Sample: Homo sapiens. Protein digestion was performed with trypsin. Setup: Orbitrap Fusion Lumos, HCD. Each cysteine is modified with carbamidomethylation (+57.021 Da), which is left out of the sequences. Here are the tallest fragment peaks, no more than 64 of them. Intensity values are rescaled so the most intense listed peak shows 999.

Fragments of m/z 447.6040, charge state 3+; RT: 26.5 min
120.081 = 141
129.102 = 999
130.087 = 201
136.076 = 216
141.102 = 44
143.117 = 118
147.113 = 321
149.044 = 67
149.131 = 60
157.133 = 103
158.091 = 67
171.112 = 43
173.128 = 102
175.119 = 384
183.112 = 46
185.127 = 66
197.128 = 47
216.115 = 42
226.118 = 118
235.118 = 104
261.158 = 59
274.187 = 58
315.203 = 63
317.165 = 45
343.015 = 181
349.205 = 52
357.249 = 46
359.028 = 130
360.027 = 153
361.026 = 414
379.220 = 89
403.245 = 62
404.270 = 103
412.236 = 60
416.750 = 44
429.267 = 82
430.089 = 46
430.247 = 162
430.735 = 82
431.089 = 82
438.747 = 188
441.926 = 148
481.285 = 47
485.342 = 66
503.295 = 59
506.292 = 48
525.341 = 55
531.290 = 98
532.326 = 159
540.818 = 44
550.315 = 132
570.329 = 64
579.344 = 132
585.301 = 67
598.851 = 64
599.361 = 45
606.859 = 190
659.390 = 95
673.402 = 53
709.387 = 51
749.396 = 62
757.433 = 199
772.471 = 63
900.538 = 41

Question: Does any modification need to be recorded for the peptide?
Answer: No, none.

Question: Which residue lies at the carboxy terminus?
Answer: R (arginine).

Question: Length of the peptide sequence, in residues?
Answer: The peptide is 11 residues long.

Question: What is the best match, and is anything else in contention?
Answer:
1. KLAQQIKQEVR	99%

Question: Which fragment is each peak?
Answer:
- 175.119: y1
- 606.859: y10^2
- 441.926: precursor-NH3^3
- 550.315: y9^2
- 531.290: y4
- 659.390: y5
- 158.091: y1-NH3
- 772.471: y6
- 274.187: y2
- 506.292: y8-NH3^2
- 900.538: y7